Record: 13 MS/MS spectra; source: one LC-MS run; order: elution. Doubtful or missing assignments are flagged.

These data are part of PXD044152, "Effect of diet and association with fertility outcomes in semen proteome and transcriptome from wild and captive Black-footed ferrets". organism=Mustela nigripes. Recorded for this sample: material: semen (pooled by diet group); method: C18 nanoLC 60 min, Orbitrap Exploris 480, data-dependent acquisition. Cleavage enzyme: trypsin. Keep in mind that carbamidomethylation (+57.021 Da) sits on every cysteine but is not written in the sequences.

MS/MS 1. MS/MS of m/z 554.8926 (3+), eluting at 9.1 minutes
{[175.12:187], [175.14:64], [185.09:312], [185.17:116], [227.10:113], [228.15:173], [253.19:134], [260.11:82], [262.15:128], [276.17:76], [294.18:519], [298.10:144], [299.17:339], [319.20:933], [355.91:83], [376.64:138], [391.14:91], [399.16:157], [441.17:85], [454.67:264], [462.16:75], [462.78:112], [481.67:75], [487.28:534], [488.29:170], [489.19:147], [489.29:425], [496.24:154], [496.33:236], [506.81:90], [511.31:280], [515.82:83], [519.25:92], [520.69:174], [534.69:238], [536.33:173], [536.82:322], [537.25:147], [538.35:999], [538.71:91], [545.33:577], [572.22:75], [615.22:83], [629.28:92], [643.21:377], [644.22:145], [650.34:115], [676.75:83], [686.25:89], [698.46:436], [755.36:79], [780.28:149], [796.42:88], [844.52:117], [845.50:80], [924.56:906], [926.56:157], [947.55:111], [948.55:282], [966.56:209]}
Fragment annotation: 294.18 y2 +FK; 496.24 y4 +SD; 298.10 b2 +HC; 643.21 b5 +ETD; 780.28 b6 +H; 454.67 b7 2+ +Q; 534.69 b8 2+ +C; 276.17 y2-H2O; 676.75 b11-NH3 2+; 615.22 a5
Peptide: HCETDHQCVSDFK
Est. probability: 90%
Mods: only the fixed ones; Molecular formula: C67H99N21O25S2; Residues whose order the peaks leave open: H1-C2, E3-D5, S10-D11, F12-K13

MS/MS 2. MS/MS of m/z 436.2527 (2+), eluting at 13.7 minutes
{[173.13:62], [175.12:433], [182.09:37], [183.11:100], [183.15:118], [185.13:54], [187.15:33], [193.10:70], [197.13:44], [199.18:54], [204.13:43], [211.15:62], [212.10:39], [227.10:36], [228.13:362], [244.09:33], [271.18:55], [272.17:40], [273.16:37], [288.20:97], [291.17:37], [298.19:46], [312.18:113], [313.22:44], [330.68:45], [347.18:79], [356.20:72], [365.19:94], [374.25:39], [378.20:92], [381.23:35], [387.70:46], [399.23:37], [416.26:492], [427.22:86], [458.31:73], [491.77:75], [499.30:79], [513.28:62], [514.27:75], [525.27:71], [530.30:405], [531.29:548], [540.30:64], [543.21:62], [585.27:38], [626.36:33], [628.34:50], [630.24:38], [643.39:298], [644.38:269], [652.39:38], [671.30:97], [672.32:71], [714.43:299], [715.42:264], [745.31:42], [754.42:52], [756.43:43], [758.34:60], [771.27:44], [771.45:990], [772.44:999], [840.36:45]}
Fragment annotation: 175.12 y1 +R; 288.20 y2 +L; 416.26 y3 +Q; 531.29 y4 +N[+0.9840]; 644.38 y5 +L; 715.42 y6 +A; 772.44 y7 +G; 228.13 b3 +VGA; 271.18 y2-NH3; 399.23 y3-NH3; 513.28 y4-H2O; 514.27 y4-NH3; 378.20 y7-NH3 2+; 185.13 int(AL); 244.09 int(N[+0.9840]Q)
Peptide: VGALN[+0.9840]QLR
Est. probability: 98%
Mods: deamidation on N5; Molecular formula: C37H66N12O12; Residues whose order the peaks leave open: none

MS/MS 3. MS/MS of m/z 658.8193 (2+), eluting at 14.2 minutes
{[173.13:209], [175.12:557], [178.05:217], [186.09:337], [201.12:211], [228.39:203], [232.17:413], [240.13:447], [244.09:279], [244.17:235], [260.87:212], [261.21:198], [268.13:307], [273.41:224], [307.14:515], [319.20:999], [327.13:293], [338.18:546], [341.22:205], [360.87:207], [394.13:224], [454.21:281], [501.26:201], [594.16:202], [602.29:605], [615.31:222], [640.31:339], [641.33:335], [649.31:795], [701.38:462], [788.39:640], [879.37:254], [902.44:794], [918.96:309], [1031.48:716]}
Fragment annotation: 175.12 y1 +R; 338.18 y2 +Y; 602.29 y4 +TY; 788.39 y6 +SV; 902.44 y7 +N; 1031.48 y8 +E; 186.09 b2 +QG; 268.13 b3-NH3; 649.31 precursor-H2O 2+; 173.13 int(VT-CO); 201.12 int(VT); 244.09 int(EN); 327.13 int(YY)
Peptide: QGVENSVTYYR with an M+1 precursor
Est. probability: 99%
Mods: none; Molecular formula: C57H86N16O20; Residues whose order the peaks leave open: Q1-G2, S6-V7, T8-Y9

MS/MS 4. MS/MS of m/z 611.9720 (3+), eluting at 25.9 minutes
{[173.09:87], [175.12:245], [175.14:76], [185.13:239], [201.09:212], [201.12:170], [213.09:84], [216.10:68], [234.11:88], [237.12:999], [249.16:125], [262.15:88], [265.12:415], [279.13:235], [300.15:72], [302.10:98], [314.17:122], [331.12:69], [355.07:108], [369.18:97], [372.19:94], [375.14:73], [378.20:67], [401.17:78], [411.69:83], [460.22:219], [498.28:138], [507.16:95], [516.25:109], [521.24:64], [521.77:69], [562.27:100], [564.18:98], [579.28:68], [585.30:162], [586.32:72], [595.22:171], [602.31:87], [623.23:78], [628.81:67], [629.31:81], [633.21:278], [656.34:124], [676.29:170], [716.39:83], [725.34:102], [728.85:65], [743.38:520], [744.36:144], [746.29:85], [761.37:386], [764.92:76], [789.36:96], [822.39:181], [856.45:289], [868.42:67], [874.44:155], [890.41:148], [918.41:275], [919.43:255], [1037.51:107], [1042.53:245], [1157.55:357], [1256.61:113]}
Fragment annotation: 175.12 y1 +R; 262.15 y2 +S; 498.28 y4 +HV; 656.34 y6 +AS; 743.38 y7 +S; 372.19 y7 2+; 856.45 y8 +I; 1042.53 y10 +GE; 521.77 y10 2+; 1157.55 y11 +D; 579.28 y11 2+; 1256.61 y12 +V; 628.81 y12 2+; 728.85 y14 2+ +AE; 265.12 b2 +TY; 378.20 b3 +I; 237.12 a2; 300.15 int(AEV); 302.10 int(DGE); 314.17 int(IAE); 401.17 int(EVDG); 629.31 y12 2+ 13C
Peptide: TYIAEVDGEISASHVSR
Est. probability: 99%
Mods: none; Molecular formula: C78H124N22O29; Residues whose order the peaks leave open: T1-Y2, A4-E5, G8-E9, A12-S13, H14-V15

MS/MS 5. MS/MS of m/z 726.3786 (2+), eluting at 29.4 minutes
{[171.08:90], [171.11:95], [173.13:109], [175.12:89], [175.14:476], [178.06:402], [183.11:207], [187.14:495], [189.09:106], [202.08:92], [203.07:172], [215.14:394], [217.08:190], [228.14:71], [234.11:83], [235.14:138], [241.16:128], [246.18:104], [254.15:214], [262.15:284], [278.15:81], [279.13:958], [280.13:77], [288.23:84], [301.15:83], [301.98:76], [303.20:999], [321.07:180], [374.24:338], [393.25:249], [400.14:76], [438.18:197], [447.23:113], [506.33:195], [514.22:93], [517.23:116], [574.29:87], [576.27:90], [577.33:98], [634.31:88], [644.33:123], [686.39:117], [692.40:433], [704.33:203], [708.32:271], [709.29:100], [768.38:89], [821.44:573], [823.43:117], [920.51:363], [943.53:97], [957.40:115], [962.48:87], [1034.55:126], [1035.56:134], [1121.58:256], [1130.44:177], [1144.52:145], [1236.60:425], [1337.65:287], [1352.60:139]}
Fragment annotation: 246.18 y2 +VK; 393.25 y3 +F; 506.33 y4 +L; 692.40 y6 +GE; 821.44 y7 +E; 920.51 y8 +V; 1034.55 y9 +N; 1121.58 y10 +S; 1236.60 y11 +D; 1337.65 y12 +T; 215.14 b2 +IT; 514.22 b5-NH3; 187.14 a2; 1035.56 y9 13C
Peptide: ITDSNVEGELFVK with an M+1 precursor
Est. probability: 99%
Mods: none; Molecular formula: C64H103N15O23; Residues whose order the peaks leave open: G8-E9, V12-K13

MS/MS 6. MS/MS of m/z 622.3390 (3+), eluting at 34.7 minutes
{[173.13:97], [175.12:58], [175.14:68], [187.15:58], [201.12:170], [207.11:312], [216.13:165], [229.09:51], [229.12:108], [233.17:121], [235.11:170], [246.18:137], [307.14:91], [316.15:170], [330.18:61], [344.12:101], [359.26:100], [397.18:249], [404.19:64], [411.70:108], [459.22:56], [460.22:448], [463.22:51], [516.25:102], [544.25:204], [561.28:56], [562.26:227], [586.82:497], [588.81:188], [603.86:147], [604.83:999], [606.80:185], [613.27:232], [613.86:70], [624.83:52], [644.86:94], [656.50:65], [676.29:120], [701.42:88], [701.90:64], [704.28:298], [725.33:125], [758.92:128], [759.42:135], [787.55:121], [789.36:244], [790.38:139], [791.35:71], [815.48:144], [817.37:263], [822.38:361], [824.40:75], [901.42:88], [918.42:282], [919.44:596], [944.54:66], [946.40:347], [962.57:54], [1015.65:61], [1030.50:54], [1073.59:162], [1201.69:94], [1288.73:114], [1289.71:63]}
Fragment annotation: 246.18 y2 +VK; 359.26 y3 +I; 815.48 y7; 944.54 y8 +E; 1073.59 y9 +E; 1201.69 y10 +K; 1288.73 y11 +S; 644.86 y11 2+; 758.92 y13 2+ +DI; 235.11 b2 +FS; 463.22 b4 +LD; 330.18 b3-H2O; 516.25 b9-H2O 2+; 207.11 a2; 759.42 y13 2+ 13C
Peptide: FSLDISKEESQQLIVK with an M+1 precursor
Est. probability: 99%
Mods: none; Molecular formula: C83H138N20O28; Residues whose order the peaks leave open: F1-S2, S10-L13, V15-K16

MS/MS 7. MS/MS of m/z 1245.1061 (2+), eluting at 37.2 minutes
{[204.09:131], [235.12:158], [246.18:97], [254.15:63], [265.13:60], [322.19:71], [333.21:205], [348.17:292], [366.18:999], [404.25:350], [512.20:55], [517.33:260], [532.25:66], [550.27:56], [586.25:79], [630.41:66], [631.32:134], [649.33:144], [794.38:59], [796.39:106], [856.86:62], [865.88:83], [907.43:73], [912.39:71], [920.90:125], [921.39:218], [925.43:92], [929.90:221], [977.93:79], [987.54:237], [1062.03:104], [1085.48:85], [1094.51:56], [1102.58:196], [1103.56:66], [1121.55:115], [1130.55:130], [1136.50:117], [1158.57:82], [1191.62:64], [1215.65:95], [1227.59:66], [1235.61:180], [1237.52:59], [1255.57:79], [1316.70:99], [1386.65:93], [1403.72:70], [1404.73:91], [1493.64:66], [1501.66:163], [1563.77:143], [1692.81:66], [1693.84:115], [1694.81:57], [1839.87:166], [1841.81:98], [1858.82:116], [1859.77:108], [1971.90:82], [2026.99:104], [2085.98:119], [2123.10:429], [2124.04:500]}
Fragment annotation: 246.18 y2 +VK; 333.21 y3 +S; 404.25 y4 +A; 517.33 y5 +I; 630.41 y6 +I; 987.54 y9 +NNE; 1102.58 y10 +D; 1215.65 y11 +L; 1316.70 y12 +T; 1403.72 y13 +S; 1563.77 y14 +C; 1692.81 y15 +E; 1839.87 y16 +F; 1062.03 y19 2+ +PSV; 1130.55 y20 2+ +H; 366.18 b3 +EVH; 550.27 b5 +PS; 649.33 b6 +V; 796.39 b7 +F; 925.43 b8 +E; 1085.48 b9 +C; 1386.65 b12 +STL; 1501.66 b13 +D; 1858.82 b16 +NNE; 929.90 b16 2+; 1971.90 b17 +I; 1121.55 y20-H2O 2+; 348.17 b3-H2O; 532.25 b5-H2O; 631.32 b6-H2O; 907.43 b8-H2O; 856.86 b15-NH3 2+; 920.90 b16-H2O 2+; 921.39 b16-NH3 2+; 977.93 b17-NH3 2+; 1235.61 precursor-H2O 2+; 235.12 int(HP); 1404.73 y13 13C
Peptide: EVHPSVFECSTLDNNEIIASVK with an M+1 precursor
Est. probability: 99%
Mods: only the fixed ones; Molecular formula: C107H170N28O38S; Residues whose order the peaks leave open: E1-V2, P4-S5, N14-E16, V21-K22

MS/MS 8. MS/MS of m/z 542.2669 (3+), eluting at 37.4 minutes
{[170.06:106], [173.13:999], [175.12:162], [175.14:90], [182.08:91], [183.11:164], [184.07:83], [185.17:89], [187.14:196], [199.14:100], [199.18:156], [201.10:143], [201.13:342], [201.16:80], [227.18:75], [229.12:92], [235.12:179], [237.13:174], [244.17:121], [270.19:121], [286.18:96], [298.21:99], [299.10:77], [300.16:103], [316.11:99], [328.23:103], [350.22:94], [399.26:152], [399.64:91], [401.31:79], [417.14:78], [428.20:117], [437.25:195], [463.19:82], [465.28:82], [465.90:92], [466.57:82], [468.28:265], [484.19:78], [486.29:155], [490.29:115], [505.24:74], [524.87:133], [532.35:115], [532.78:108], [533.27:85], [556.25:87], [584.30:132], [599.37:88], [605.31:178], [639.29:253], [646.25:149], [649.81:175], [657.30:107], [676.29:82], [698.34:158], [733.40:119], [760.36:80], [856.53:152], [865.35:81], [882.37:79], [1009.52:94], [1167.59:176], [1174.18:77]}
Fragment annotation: 175.12 y1 +R; 490.29 y4 +MIA; 605.31 y5 +D; 733.40 y6 +K; 1009.52 y8 +FE; 1167.59 y10 +GT; 584.30 y10 2+; 649.81 y11 2+ +M; 698.34 y12 2+ +P; 465.90 y12 3+; 229.12 b2 +LD; 237.13 y4-NH3 2+; 201.13 a2
Peptide: LDPMGTFEKDMIAR with an M+1 precursor
Est. probability: 99%
Mods: none; Molecular formula: C70H114N18O22S2; Residues whose order the peaks leave open: L1-D2, G5-T6, F7-E8, M11-A13

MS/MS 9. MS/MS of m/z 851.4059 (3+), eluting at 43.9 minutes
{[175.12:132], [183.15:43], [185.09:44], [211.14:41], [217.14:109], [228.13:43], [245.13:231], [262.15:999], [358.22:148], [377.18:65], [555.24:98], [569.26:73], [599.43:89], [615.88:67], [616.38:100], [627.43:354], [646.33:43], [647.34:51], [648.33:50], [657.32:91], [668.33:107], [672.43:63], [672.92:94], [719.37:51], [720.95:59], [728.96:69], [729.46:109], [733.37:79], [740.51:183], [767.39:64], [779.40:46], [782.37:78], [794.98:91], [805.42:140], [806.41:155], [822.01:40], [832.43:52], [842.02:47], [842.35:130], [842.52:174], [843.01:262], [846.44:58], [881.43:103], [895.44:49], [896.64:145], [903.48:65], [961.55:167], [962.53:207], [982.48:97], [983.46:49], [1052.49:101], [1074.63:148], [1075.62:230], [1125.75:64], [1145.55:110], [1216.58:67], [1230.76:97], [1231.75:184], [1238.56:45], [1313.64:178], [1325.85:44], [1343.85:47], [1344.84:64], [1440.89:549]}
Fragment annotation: 767.39 y6; 895.44 y7 +Q; 982.48 y8 +S; 1145.55 y9 +Y; 1216.58 y10 +A; 1313.64 y11 +P; 657.32 y11 2+; 842.35 b9; 1052.49 b11 +PL; 1238.56 b12 +W
Peptide: TGDPN[+0.9840]GEGLPLWPAYSQSEQYLK with an M+1 precursor
Est. probability: 90%
Mods: deamidation on N5; Molecular formula: C115H167N27O39; Residues whose order the peaks leave open: T1-L9, P10-L11, S18-K23

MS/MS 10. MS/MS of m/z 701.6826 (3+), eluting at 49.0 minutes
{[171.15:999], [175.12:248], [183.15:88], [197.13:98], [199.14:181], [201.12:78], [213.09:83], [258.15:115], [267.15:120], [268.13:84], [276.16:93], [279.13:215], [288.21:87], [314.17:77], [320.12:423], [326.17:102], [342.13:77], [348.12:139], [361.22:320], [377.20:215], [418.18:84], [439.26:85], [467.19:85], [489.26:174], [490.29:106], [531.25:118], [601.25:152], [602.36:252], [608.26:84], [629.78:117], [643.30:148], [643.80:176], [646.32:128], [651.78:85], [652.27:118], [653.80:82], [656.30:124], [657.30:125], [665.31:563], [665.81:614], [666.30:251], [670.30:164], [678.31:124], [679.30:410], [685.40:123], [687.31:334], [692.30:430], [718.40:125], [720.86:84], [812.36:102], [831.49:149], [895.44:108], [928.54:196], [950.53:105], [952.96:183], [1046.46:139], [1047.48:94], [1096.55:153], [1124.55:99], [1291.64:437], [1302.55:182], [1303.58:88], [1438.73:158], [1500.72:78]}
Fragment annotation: 276.16 y2 +EK; 377.20 y3 +T; 490.29 y4 +L; 718.40 y6 +DL; 831.49 y7 +L; 928.54 y8 +P; 1291.64 y11 +PD[+21.9819]E; 646.32 y11 2+; 1438.73 y12 +F; 895.44 y15 2+ +GFF; 952.96 y16 2+ +D; 199.14 b2 +VV; 314.17 b3 +D; 1046.46 b9; 258.15 y2-H2O; 171.15 a2; 320.12 int(DGF); 467.19 int(DGFF)
Peptide: VVDGFFFPDEPLDLLTEK, carrying a sodium ion in place of a proton (+21.982 Da) at an undetermined site
Est. probability: 90%

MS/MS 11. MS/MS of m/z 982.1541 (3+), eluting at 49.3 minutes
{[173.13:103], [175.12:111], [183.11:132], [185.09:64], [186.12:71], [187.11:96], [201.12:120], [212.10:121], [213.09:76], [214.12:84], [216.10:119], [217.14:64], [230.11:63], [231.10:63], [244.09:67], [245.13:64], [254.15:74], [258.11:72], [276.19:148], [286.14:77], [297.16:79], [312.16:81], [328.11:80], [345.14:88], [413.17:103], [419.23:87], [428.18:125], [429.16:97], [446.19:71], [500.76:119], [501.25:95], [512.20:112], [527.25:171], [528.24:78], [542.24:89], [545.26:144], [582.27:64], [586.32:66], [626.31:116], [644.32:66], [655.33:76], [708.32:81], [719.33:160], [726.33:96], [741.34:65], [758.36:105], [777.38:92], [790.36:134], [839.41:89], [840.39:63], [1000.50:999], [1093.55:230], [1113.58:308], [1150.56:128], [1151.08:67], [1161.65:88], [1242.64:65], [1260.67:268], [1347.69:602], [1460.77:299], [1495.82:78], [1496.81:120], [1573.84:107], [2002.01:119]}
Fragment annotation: 175.12 y1 +R; 582.27 y4 +MFE; 719.33 y5 +H; 790.36 y6 +A; 1000.50 y8 +PL; 500.76 y8 2+; 1113.58 y9 +L; 1260.67 y10 +F; 1347.69 y11 +S; 1460.77 y12 +I; 1573.84 y13 +L; 2002.01 y17; 1093.55 y19 2+ +PS; 1150.56 y20 2+ +N; 201.12 b2 +VT; 545.26 b5 +ENT; 644.32 b6 +V; 758.36 b7 +N; 1242.64 y10-H2O; 183.11 b2-H2O; 312.16 b3-H2O; 527.25 b5-H2O; 528.24 b5-NH3; 626.31 b6-H2O; 741.34 b7-NH3; 173.13 a2; 185.09 int(PS); 186.12 int(VN-CO); 212.10 int(NP); 213.09 int(PD); 214.12 int(VN); 216.10 int(NT); 231.10 int(TE); 244.09 int(EN); 328.11 int(PDD); 345.14 int(TEN); 429.16 int(PDDT); 446.19 int(TENT); 512.20 int(PSPDD); 542.24 int(PDDTL); 655.33 int(PDDTLI)
Peptide: VTENTVNPSPDDTLISFLPLAHMFER with an M+1 precursor
Est. probability: 98%
Mods: none; Molecular formula: C131H203N33O42S; Residues whose order the peaks leave open: V1-T2, E3-T5, P8-S9, P10-T13, P19-L20, M23-E25

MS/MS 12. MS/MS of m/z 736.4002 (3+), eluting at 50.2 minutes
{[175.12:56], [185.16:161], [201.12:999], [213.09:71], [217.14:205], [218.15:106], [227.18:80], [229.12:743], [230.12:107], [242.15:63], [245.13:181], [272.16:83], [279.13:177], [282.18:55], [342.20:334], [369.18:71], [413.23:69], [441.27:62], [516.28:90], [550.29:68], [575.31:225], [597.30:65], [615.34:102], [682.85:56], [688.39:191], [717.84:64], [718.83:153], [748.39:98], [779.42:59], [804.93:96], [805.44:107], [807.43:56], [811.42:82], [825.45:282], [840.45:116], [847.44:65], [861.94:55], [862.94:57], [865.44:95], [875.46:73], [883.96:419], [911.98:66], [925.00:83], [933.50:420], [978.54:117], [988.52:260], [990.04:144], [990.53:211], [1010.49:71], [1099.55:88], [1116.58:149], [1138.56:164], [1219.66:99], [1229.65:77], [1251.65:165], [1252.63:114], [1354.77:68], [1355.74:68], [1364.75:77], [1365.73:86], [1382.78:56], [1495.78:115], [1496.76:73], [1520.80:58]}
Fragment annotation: -
Peptide: no confident match

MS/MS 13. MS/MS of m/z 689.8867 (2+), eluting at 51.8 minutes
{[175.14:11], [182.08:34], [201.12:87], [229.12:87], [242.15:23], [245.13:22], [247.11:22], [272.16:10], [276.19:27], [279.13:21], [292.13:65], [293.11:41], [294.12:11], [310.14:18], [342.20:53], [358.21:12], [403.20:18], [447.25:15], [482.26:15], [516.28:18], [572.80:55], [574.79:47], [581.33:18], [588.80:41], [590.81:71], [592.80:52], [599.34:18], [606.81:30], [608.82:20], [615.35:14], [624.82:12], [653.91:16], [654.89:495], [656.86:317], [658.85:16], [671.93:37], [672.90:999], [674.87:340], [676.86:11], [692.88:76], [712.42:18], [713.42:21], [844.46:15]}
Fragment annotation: 182.08 y1 +Y; 310.14 y2 +Q; 229.12 b2 +DL; 342.20 b3 +I; 599.34 b6 +VSA; 712.42 b7 +L; 292.13 y2-H2O; 293.11 y2-NH3; 581.33 b6-H2O; 201.12 a2
Peptide: DLIVSALMLIQY
Est. probability: 90%
Mods: none; Molecular formula: C64H107N13O18S; Residues whose order the peaks leave open: D1-L2, V4-A6, M8-I10